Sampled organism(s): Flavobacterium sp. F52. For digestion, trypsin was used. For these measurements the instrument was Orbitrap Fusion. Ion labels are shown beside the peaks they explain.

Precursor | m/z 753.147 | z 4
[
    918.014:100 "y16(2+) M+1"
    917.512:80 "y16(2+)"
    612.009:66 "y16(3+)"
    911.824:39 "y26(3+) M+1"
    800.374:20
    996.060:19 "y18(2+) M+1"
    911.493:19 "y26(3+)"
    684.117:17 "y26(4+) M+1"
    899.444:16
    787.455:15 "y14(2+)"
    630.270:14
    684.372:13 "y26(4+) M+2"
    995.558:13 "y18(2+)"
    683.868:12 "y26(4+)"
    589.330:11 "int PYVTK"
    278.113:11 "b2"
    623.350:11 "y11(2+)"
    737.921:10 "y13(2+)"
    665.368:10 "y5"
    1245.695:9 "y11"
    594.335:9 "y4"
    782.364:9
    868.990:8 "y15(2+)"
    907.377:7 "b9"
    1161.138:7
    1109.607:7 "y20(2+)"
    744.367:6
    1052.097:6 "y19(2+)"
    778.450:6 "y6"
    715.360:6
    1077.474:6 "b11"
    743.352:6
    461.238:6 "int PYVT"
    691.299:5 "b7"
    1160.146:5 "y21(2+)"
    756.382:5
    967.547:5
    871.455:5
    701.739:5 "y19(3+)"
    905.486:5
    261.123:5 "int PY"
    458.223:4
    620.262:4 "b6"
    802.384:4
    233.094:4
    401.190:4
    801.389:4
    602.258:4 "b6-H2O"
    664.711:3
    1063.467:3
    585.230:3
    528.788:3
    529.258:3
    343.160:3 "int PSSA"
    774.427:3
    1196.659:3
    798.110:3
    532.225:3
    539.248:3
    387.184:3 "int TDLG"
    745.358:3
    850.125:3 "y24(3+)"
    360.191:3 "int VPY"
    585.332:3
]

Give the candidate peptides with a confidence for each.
{"YNPSSAATDLGVPYVTKPEGALLAQYKR": "99%"}